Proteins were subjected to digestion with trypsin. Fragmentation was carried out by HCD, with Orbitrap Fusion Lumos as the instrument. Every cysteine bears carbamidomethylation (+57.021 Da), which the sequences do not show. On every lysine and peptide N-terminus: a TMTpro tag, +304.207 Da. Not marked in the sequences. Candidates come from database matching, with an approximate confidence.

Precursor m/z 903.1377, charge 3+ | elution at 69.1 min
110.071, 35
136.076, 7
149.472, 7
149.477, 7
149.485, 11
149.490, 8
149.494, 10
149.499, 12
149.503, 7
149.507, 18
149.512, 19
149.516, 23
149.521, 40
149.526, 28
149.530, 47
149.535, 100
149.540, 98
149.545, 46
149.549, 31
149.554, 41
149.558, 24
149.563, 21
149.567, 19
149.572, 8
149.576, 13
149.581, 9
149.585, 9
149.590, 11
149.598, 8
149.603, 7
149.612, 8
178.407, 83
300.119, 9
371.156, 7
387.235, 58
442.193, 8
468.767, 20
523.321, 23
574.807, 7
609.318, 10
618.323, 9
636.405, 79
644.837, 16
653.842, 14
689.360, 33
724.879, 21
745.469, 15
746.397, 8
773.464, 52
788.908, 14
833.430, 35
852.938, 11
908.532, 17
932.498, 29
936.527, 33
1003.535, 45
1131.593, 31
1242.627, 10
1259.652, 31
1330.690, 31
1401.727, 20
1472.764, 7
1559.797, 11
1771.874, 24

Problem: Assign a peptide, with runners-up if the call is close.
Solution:
1. AFLHYPDSAAAQQAVSCLQGLR	99%

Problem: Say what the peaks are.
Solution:
m/z 110.071: immonium H
m/z 136.076: immonium Y
m/z 300.119: internal-PDS
m/z 371.156: internal-PDSA
m/z 387.235: b(4)^2
m/z 442.193: internal-PDSAA
m/z 468.767: b(5)^2
m/z 523.321: b(2)
m/z 574.807: b(7)^2
m/z 609.318: b(8)-H2O^2
m/z 618.323: b(8)^2
m/z 636.405: b(3)
m/z 644.837: b(9)-H2O^2
m/z 653.842: b(9)^2
m/z 689.360: b(10)^2
m/z 724.879: b(11)^2
m/z 745.469: a(4)
m/z 746.397: y(6)
m/z 773.464: b(4)
m/z 788.908: b(12)^2
m/z 833.430: y(7)
m/z 852.938: b(13)^2
m/z 908.532: a(5)
m/z 932.498: y(8)
m/z 936.527: b(5)
m/z 1003.535: y(9)
m/z 1131.593: y(10)
m/z 1242.627: y(11)-NH3
m/z 1259.652: y(11)
m/z 1330.690: y(12)
m/z 1401.727: y(13)
m/z 1472.764: y(14)
m/z 1559.797: y(15)
m/z 1771.874: y(17)

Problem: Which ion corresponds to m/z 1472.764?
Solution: The peak at m/z 1472.764 comes from y(14), that is, the last 14 residues (AAAQQAVSCLQGLR), charge 1+.